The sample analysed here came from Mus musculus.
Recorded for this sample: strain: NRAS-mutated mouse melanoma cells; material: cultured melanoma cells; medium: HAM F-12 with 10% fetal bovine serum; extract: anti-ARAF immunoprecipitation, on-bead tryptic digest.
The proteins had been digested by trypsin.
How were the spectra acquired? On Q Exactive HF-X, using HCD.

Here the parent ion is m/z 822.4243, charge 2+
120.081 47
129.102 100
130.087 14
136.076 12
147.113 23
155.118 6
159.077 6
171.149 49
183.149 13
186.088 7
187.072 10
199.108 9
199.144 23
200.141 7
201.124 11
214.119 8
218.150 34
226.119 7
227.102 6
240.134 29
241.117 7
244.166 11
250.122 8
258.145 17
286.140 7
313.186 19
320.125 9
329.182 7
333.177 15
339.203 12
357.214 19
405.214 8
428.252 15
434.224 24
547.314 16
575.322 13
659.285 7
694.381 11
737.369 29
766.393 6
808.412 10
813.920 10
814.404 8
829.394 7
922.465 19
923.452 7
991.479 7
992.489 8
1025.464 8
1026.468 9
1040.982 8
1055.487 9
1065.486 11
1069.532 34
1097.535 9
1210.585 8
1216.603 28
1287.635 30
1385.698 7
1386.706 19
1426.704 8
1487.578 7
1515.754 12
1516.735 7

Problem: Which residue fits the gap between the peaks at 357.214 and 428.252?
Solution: The distance between the peaks is 71.038, which fits the residue mass of alanine (A), 71.037.

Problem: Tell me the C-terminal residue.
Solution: K (lysine).

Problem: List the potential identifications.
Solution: KEVAFFNNFLTDAK
Estimated confidence: 99%

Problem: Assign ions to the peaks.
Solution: y1 (147.113) | y2 (218.150) | y3 (333.177) | y4 (434.224) | y5 (547.314) | y6 (694.381) | y8 (922.465) | y9 (1069.532) | y10 (1216.603) | y11 (1287.635) | y12 (1386.706) | y13 (1515.754) | b2 (258.145) | b3 (357.214) | b4 (428.252) | b5 (575.322) | b9 (1097.535) | b12 (1426.704) | y1-H2O (129.102) | y1-NH3 (130.087) | y2-H2O (200.141) | y2-NH3 (201.124) | b2-H2O (240.134) | b2-NH3 (241.117) | b3-H2O (339.203) | precursor-NH3 2+ (813.920) | int(DA-CO) (159.077) | int(DA) (187.072) | imm F (120.081)
Another precursor seems to contribute: VVNAPIFHVNSDDPEAVM[Oxidation]YVCK, 3+, precursor 821.73. Ions: b2 (199.144) | y2 (250.122) | b3 (313.186) | y5 (659.285) | y7 (829.394) | y9 (1055.487)